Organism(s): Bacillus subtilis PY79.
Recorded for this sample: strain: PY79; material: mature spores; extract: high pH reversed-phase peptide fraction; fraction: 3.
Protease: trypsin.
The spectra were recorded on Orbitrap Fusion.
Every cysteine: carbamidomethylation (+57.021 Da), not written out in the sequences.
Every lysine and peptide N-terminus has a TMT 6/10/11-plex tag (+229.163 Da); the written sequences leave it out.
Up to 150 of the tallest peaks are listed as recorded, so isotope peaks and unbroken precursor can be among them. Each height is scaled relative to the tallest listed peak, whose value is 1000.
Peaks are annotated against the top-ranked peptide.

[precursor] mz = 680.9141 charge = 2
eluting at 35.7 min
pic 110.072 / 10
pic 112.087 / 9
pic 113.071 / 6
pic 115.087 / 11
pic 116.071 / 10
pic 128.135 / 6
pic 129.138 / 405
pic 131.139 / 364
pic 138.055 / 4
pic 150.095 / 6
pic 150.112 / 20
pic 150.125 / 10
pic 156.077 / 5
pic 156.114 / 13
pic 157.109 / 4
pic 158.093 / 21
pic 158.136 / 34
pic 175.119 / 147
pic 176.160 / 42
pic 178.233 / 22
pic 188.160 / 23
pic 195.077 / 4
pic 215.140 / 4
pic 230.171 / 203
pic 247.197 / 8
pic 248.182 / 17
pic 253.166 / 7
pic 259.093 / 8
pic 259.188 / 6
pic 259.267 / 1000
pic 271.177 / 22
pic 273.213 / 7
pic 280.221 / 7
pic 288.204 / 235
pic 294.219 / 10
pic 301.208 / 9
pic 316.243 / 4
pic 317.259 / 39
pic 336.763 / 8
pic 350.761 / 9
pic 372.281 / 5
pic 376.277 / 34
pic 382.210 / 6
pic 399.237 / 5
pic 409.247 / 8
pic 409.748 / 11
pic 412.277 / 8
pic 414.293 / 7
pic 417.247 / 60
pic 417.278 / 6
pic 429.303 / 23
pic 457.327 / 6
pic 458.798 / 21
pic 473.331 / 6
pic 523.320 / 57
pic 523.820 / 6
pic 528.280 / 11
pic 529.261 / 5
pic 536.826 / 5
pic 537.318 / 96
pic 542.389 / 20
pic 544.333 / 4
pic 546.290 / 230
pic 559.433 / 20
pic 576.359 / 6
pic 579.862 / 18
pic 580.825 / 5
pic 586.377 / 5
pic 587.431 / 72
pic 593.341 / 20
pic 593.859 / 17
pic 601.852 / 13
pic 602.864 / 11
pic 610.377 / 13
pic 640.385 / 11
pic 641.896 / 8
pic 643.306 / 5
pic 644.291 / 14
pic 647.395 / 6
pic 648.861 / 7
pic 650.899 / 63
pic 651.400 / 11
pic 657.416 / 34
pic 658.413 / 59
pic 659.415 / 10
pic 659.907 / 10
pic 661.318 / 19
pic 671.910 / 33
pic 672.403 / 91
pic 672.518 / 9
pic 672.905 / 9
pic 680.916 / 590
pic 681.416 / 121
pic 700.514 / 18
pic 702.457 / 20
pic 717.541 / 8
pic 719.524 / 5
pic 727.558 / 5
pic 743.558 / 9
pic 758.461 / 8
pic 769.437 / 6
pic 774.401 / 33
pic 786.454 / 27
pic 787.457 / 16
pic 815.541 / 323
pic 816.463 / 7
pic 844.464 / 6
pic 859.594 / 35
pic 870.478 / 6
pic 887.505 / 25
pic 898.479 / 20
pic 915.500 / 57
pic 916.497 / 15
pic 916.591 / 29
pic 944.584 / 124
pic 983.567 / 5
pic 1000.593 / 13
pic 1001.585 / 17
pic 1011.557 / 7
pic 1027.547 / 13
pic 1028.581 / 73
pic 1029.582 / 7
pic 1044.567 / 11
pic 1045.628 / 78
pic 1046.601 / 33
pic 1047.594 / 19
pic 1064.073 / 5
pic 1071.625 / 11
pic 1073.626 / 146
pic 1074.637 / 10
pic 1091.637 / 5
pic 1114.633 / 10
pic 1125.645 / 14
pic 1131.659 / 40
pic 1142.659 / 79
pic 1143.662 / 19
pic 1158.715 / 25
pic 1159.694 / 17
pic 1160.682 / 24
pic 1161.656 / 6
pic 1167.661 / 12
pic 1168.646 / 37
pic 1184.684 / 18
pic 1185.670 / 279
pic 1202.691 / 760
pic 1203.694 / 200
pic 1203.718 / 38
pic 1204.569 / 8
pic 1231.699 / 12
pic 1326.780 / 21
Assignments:
  112.087 Imm-R-17
  128.135 tag reporter
  129.138 tag reporter
  131.139 tag reporter
  157.109 y(1)-18
  158.093 y(1)-17
  175.119 y(1)
  230.171 intact tag
  271.177 y(2)-17
  288.204 y(2)
  399.237 y(3)-18
  417.247 y(3)
  528.280 y(4)-18
  529.261 y(4)-17
  537.318 b(5)^2+
  546.290 y(4)
  559.433 a(1)
  587.431 b(1)
  593.859 b(6)^2+
  643.306 y(5)-18
  644.291 y(5)-17
  661.318 y(5)
  671.910 p-18^2+
  672.403 p-17^2+
  672.518 a(2)
  672.905 p-17^2+ iso1
  680.916 p^2+
  681.416 p^2+ iso1
  700.514 b(2)
  774.401 y(6)
  815.541 b(3)
  916.591 a(4)
  944.584 b(4)
  1045.628 a(5)
  1073.626 b(5)
  1074.637 b(5) iso1
Sequence: KLDEELR
Chance of being right: 99%
Close rivals: -
Modifications: only the fixed ones | Calculated mass: 1359.8128 Da | Precursor mass error: +0.7 ppm | Protein's organism: Bacillus subtilis | Measured neutral mass: 1359.814 Da | Order not shown by the fragments: none